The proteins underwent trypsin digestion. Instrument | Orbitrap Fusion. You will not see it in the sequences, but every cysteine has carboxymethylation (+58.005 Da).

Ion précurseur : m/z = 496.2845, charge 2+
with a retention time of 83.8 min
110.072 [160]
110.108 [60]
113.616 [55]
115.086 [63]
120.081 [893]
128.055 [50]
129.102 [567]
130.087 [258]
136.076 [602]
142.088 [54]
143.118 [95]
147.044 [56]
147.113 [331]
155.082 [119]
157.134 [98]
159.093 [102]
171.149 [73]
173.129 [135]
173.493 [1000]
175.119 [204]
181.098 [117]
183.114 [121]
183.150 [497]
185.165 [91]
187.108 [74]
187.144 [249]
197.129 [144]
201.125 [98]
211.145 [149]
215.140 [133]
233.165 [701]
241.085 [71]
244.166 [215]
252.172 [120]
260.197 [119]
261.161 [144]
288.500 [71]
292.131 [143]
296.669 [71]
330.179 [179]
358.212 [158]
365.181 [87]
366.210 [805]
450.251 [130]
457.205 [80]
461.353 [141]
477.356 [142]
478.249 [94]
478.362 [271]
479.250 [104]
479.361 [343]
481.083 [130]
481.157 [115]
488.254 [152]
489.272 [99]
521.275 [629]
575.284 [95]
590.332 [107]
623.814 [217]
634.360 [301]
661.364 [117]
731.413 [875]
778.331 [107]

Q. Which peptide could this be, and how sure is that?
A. FLPIYNPK
Certainty: 99%

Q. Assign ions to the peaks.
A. y1 (147.113) | y2 (244.166) | y4 (521.275) | y6 (731.413) | y6(2+) (366.210) | b2 (261.161) | b3 (358.212) | b5 (634.360) | y1-H2O (129.102) | y1-NH3 (130.087) | a2 (233.165) | int. LP-CO (183.150) | int. LP (211.145) | int. PIYN (488.254) | imm. F (120.081) | imm. Y (136.076)

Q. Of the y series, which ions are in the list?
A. y1, y2, y4 and y6.

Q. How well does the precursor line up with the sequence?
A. The expected m/z is 496.2842, making the error +0.6 ppm.